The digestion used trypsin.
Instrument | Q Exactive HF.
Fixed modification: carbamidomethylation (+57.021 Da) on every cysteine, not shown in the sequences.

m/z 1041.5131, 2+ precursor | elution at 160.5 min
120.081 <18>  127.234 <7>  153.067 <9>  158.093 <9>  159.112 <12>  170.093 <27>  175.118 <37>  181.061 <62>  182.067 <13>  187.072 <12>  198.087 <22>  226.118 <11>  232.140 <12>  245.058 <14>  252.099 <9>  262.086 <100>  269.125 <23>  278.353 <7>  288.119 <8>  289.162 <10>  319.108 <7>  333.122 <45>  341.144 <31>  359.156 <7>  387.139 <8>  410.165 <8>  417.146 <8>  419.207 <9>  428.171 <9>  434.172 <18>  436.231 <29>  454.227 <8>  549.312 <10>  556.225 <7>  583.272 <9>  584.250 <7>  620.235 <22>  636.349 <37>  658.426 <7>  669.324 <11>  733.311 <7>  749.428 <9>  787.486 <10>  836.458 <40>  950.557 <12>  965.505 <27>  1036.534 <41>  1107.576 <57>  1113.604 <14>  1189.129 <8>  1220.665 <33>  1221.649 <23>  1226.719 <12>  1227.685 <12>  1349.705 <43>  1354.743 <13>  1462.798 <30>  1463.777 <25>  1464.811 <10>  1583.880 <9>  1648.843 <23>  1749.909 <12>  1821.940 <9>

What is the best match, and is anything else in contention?
NM[Oxidation]ATGEIELAAESLSIFNR
Estimated confidence: 99%

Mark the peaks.
175.118	y1
289.162	y2
436.231	y3
549.312	y4
636.349	y5
749.428	y6
836.458	y7
965.505	y8
1036.534	y9
1107.576	y10
1220.665	y11
1349.705	y12
1462.798	y13
1648.843	y15
1749.909	y16
262.086	b2
333.122	b3
434.172	b4
620.235	b6
733.311	b7
158.093	y1-NH3
419.207	y3-NH3
198.087	b2-CH4SO
245.058	b2-NH3
269.125	b3-CH4SO
417.146	b4-NH3
669.324	b7-CH4SO
187.072	internal-GE
288.119	internal-TGE
359.156	internal-ATGE
120.081	immonium F

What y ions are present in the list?
y1, y2, y3, y4, y5, y6, y7, y8, y9, y10, y11, y12, y13, y15 and y16.

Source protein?
Aspartate--tRNA ligase (aspS, B4ETP3, Proteus mirabilis), residues 86 to 104.

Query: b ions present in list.
b2, b3, b4, b6 and b7.

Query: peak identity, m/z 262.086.
The identity of the m/z 262.086 peak is b2: the first 2 residues (NM), charge 1+.